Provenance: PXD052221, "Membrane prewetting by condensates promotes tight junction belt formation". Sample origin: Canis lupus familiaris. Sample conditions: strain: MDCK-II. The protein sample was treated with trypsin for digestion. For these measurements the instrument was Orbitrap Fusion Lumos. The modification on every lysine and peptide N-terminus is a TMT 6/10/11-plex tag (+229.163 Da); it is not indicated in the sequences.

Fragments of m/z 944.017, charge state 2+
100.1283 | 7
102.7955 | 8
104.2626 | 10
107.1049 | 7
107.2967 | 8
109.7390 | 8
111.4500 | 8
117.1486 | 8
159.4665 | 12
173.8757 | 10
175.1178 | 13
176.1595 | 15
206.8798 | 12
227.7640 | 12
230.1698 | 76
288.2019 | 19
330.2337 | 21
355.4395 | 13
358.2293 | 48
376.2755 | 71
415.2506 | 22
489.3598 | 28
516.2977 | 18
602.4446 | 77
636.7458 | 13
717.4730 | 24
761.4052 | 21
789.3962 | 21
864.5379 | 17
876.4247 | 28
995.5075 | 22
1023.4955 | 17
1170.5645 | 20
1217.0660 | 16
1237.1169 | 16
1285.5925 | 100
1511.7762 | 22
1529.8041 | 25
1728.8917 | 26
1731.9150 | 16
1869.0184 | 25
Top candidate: QGTSGESFFDLLK
Match probability: 0.99
Modifications: only the fixed ones | Calculated monoisotopic mass: 1886.0191 Da | Share of listed intensity explained: 68% | Bond coverage: 10 of 12 | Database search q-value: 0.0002 | Precursor neutral mass: 1886.019 Da
Fragment ions: 230.1698: whole tag, 330.2337: a1, 358.2293: b1, 376.2755: y1, 415.2506: b2, 489.3598: y2, 516.2977: b3, 602.4446: y3, 717.4730: y4, 761.4052: a6, 789.3962: b6, 864.5379: y5, 876.4247: b7, 995.5075: a8, 1023.4955: b8, 1170.5645: b9, 1285.5925: b10, 1529.8041: y12